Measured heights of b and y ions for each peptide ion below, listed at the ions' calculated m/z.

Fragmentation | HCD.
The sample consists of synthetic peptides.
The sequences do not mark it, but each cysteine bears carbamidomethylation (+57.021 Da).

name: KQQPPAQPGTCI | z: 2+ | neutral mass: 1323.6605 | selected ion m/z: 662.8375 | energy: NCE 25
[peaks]
132.102;1% [y1] 257.161;3% [b2]
292.133;24% [y2] 385.219;30% [b3]
393.180;4% [y3] 438.240;1% [b8^2]
450.202;1% [y4] 466.751;1% [b9^2]
482.272;3% [b4] 517.275;5% [b10^2]
547.254;100% [y5] 597.290;11% [b11^2]
650.362;14% [b6] 675.313;7% [y6]
746.350;1% [y7] 778.421;77% [b7]
843.403;5% [y8] 875.473;1% [b8]
932.495;4% [b9] 940.456;42% [y9]
1033.542;17% [b10] 1068.514;2% [y10]
1193.573;1% [b11]

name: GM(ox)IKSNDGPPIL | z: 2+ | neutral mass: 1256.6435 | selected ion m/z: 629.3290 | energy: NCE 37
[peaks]
132.102;4% [y1] 205.064;31% [b2]
245.186;3% [y2] 318.148;8% [b3]
342.239;12% [y3] 381.676;10% [b7^2]
410.187;16% [b8^2] 439.292;24% [y4]
446.243;1% [b4] 458.713;9% [b9^2]
507.240;3% [b10^2] 533.275;1% [b5]
647.318;3% [b6] 762.345;6% [b7]
819.367;100% [b8] 916.419;3% [b9]
940.510;3% [y9]

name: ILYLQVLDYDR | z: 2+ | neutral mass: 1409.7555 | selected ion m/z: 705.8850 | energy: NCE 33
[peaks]
175.119;33% [y1] 227.175;100% [b2]
290.146;5% [y2] 341.164;2% [y5^2]
390.239;50% [b3] 453.209;44% [y3]
454.727;2% [y7^2] 503.323;5% [b4]
511.269;2% [y8^2] 568.236;31% [y4]
592.801;1% [y9^2] 631.381;3% [b5]
681.320;57% [y5] 730.450;2% [b6]
780.389;63% [y6] 908.447;65% [y7]
1021.531;56% [y8] 1184.595;70% [y9]
1297.679;10% [y10]

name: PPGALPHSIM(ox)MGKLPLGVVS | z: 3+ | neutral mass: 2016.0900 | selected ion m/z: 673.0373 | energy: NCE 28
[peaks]
106.050;1% [y1] 195.113;7% [b2]
205.118;100% [y2] 252.134;4% [b3]
323.171;8% [b4] 335.687;32% [b7^2]
361.208;3% [y4] 379.203;66% [b8^2]
435.745;28% [b9^2] 436.255;52% [b5]
509.263;56% [b10^2] 533.308;12% [b6]
571.345;34% [y6] 574.783;16% [b11^2]
603.294;13% [b12^2] 667.341;43% [b13^2]
670.367;39% [b7] 684.429;8% [y7]
723.883;54% [b14^2] 742.902;2% [y14^2]
757.399;15% [b8] 772.410;5% [b15^2]
791.428;10% [y15^2] 828.952;14% [b16^2]
857.463;34% [b17^2] 869.545;11% [y9]
870.483;15% [b9] 883.489;2% [y17^2]
906.997;93% [b18^2] 912.000;7% [y18^2]
960.526;26% [y19^2] 1000.586;11% [y10]
1017.519;5% [b10] 1147.621;12% [y11]
1205.581;4% [b12] 1260.705;3% [y12]
1347.737;3% [y13] 1446.760;2% [b14]

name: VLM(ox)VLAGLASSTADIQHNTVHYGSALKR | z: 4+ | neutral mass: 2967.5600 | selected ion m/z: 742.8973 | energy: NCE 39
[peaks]
175.119;92% [y1] 213.160;58% [b2]
311.175;12% [y8^3] 344.198;8% [y9^3]
360.195;100% [b3] 459.264;16% [b4]
466.259;11% [y8^2] 574.367;8% [y5]
623.339;7% [y11^2] 631.389;29% [y6]
691.868;23% [y12^2] 755.897;8% [y13^2]
794.452;47% [y7] 812.439;22% [y14^2]
869.953;14% [y15^2] 870.465;23% [y25^3]
905.471;12% [y16^2] 931.511;54% [y8]
999.511;17% [y18^2] 1030.579;13% [y9]
1043.027;15% [y19^2] 1078.546;24% [y20^2]
1131.627;16% [y10] 1245.670;20% [y11]
1382.729;18% [y12] 1510.787;9% [y13]

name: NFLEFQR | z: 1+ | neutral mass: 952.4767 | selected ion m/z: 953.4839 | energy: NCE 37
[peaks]
175.119;97% [y1] 262.119;100% [b2]
303.178;18% [y2] 375.203;90% [b3]
450.246;84% [y3] 504.245;57% [b4]
579.289;11% [y4] 651.314;10% [b5]
692.373;10% [y5] 779.372;4% [b6]
839.441;7% [y6]

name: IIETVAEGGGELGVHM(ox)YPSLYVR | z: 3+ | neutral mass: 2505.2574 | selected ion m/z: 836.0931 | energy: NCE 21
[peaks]
227.175;20% [b2] 356.218;9% [b3]
457.266;11% [b4] 556.334;17% [b5]
591.292;2% [y9^2] 627.371;9% [b6]
669.337;5% [y11^2] 756.414;7% [b7]
813.435;2% [b8] 818.911;6% [y14^2]
847.422;14% [y15^2] 875.933;47% [y16^2]
940.454;32% [y17^2] 975.973;100% [y18^2]
1025.507;14% [y19^2] 1076.031;21% [y20^2]
1140.552;39% [y21^2] 1169.605;2% [b12]

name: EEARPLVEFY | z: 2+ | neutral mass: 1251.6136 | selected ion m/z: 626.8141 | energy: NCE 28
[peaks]
182.081;44% [y1] 259.092;2% [b2]
329.150;41% [y2] 348.687;1% [b6^2]
398.222;1% [b7^2] 458.192;2% [y3]
462.743;10% [b8^2] 486.231;6% [b4]
536.277;7% [b9^2] 557.261;1% [y4]
583.283;1% [b5] 696.367;7% [b6]
795.436;29% [b7] 923.499;2% [y7]
924.479;100% [b8] 994.536;5% [y8]
1071.547;30% [b9]

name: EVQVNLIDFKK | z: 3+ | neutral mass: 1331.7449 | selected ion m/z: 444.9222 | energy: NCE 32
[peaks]
147.113;19% [y1] 211.642;7% [y3^2]
229.118;9% [b2] 269.155;5% [y4^2]
275.208;28% [y2] 325.697;6% [y5^2]
357.177;11% [b3] 382.239;6% [y6^2]
422.276;47% [y3] 439.261;12% [y7^2]
456.245;9% [b4] 488.795;9% [y8^2]
537.303;100% [y4] 552.824;2% [y9^2]
570.288;6% [b5] 650.387;80% [y5]
683.372;7% [b6] 763.471;35% [y6]
877.514;38% [y7] 976.583;6% [y8]

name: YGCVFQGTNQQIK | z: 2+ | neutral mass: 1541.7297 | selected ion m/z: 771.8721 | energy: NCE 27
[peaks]
147.113;17% [y1] 221.092;5% [b2]
260.197;9% [y2] 381.123;65% [b3]
388.255;6% [y3] 480.191;16% [b4]
516.314;5% [y4] 532.280;3% [y9^2]
627.260;11% [b5] 630.357;10% [y5]
661.830;3% [y11^2] 690.340;3% [y12^2]
731.405;10% [y6] 755.318;12% [b6]
788.426;78% [y7] 916.485;40% [y8]
1063.553;100% [y9] 1162.621;25% [y10]
1283.547;3% [b11] 1379.674;3% [y12]
1396.631;4% [b12]

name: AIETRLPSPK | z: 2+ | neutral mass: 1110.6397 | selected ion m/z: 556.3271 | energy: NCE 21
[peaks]
185.128;21% [b2] 244.166;90% [y2]
399.745;66% [y7^2] 428.250;21% [y4]
464.267;32% [y8^2] 684.404;31% [b6]
868.489;100% [b8] 927.526;58% [y8]

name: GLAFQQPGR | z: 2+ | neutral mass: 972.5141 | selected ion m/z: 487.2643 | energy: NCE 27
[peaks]
171.113;68% [b2] 175.119;3% [y1]
232.140;3% [y2] 242.150;60% [b3]
293.159;18% [y5^2] 329.193;77% [y3]
366.693;26% [y6^2] 389.218;8% [b4]
402.212;19% [y7^2] 457.252;64% [y4]
458.754;3% [y8^2] 517.277;5% [b5]
585.310;100% [y5] 645.336;5% [b6]
732.379;88% [y6] 803.416;96% [y7]

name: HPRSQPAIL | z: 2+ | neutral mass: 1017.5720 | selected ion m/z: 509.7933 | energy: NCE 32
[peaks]
132.102;19% [y1] 245.186;9% [y2]
303.659;18% [b5^2] 352.185;24% [b6^2]
387.704;100% [b7^2] 413.276;8% [y4]
444.246;30% [b8^2] 606.311;24% [b5]
774.401;61% [b7] 881.520;39% [y8]